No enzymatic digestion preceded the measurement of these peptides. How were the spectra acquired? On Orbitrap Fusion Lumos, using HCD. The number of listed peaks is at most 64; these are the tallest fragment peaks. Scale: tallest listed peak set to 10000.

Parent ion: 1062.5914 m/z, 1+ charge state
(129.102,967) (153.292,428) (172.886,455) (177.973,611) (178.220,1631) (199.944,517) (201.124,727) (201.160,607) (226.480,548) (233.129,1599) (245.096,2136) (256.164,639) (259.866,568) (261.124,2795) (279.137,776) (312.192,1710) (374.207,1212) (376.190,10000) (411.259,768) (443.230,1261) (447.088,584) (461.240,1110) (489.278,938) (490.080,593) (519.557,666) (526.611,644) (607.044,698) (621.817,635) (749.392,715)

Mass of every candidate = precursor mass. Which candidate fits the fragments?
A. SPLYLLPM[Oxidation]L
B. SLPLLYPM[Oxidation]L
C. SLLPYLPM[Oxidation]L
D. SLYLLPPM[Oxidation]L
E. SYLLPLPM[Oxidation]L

Answer: C
Totals of matched b and y ions: 4 for A, 4 for B, 6 for C, 3 for D and 3 for E.

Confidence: confident
Peak labels: 201.124 is b2 | 279.137 is y2 | 312.192 is y3-CH4SO | 374.207 is int. LPY | 376.190 is y3 | 411.259 is b4 | 489.278 is y4 | 749.392 is y6